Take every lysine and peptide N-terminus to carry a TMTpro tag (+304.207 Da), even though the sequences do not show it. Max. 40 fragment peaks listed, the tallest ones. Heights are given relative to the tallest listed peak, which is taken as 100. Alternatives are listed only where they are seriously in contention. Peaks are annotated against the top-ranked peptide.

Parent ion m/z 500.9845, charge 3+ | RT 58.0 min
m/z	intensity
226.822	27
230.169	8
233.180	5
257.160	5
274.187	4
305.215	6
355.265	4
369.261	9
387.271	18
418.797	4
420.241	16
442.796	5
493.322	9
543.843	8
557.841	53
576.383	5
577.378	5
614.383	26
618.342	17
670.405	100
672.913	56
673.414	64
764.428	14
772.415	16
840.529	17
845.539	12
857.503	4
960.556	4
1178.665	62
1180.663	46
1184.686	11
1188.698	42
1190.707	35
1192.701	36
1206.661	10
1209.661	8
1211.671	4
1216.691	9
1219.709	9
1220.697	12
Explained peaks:
* 274.187 = y(2)
* 387.271 = y(3)
* 764.428 = y(6)
* 369.261 = b(1)^2+
* 442.796 = b(2)^2+
* 493.322 = b(3)^2+
* 557.841 = b(4)^2+
* 614.383 = b(5)^2+
* 257.160 = y(2)-NH3
* 305.215 = intact tag
Sequence: KFTEIVR
Probability correct: 98%
Runners-up: none
Elemental formula: C57[13C]14H119N13[15N]4O17
Intensity explained: 18%
Backbone bonds with an ion: 5 of 6
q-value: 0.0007
Protein: Uncharacterized protein (Bd0746, Q6MPU5)
Residues: 51-57
Residues whose order the peaks leave open: V6-R7

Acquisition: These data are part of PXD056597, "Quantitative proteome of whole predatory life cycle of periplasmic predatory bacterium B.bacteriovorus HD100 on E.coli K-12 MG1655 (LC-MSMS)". Sampled organism(s): Bdellovibrio bacteriovorus HD100. Conditions of this sample: strain: HD100 and K-12 MG1655; material: cell pellet; genotype: wild type; medium: Ca/HEPES buffer. Protease used: trypsin. Instrument for these spectra: Orbitrap Fusion Lumos.